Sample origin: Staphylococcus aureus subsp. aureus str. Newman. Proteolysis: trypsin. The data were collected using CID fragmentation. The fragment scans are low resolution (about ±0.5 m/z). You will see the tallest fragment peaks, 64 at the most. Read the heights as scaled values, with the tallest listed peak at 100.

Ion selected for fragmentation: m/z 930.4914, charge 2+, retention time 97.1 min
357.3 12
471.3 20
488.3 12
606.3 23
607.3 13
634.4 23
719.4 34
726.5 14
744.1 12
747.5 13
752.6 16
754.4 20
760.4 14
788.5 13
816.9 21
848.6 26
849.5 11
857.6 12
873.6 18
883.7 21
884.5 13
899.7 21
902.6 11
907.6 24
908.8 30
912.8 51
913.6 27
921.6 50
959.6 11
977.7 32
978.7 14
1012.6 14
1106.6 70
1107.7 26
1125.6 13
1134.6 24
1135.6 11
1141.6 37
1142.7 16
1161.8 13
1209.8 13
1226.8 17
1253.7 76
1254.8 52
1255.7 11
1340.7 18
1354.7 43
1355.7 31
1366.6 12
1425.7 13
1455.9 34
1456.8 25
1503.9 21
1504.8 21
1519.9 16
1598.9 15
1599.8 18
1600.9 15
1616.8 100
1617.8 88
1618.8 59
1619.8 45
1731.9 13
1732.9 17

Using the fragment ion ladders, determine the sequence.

From precursor m/z 930.4914 and charge 2+, the neutral mass comes to 1858.968 Da.

y ions: C-terminus first, starting mass water plus a proton (19.018):
y ion 357.3: +338.3 = a gap of unknown composition
y ion 634.4: +277.1 = tentatively N + Y, order unknown
y ion 747.5: +113.1 = L/I
y ion 848.6: +101.1 = T
y ion 977.7: +129.1 = E
y ion 1106.6: +128.9 = E
y ion 1253.7: +147.1 = F
y ion 1354.7: +101.0 = T
y ion 1455.9: +101.2 = T
y ion 1618.8: +162.9 = Y
y ion 1731.9: +113.1 = L/I
The whole peptide (MH+) lies 128.1 above the last y ion, matching K/Q

b series, read from the N-terminus, starting from a proton (1.007):
b ion 607.3: +606.3 = a gap of unknown composition
b ion 754.4: +147.1 = F
b ion 1012.6: +258.2 = a mass that would fit E + E
b ion 1226.8: +214.2 = tentatively D + V, or L/I + T, order unknown
b ion 1340.7: +113.9 = N
b ion 1503.9: +163.2 = Y
b ion 1616.8: +112.9 = L/I
Delta mass, final b ion to full peptide (MH+ minus water): 225.2 = tentatively K/Q + P, order unknown

That gives (K/Q)LYTTFEETLNYL[gap 225.2]; these steps do not settle the rest. Any L could be I.

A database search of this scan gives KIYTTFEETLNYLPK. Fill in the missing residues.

225.2: PK, 225.148 by calculation
Total: 1858.972 Da calculated, 1858.968 Da from the precursor.

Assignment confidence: 0.99
Ions assigned: y3 (357.3); y5 (634.4); y6 (747.5); y7 (848.6); y8 (977.7); y9 (1106.6); y10 (1253.7); y11 (1354.7); y12 (1455.9); y13 (1618.8); y14 (1731.9); b5 (607.3); b6 (754.4); b8 (1012.6); b10 (1226.8); b11 (1340.7); b12 (1503.9); b12 2+ (752.6); b13 (1616.8); y12-H2O 2+ (719.4); b4-H2O (488.3); b13-H2O (1598.9); b13-NH3 (1599.8); a6 (726.5); b14 2+ or y14-H2O 2+ (857.6); precursor-H2O 2+ (921.6); y7 13C (849.5); y8 13C (978.7); y9 13C (1107.7); y10 13C (1254.8); y11 13C (1355.7); y12 13C (1456.8); b12 13C (1504.8); b13 13C (1617.8); y13 13C (1619.8); y14 13C (1732.9)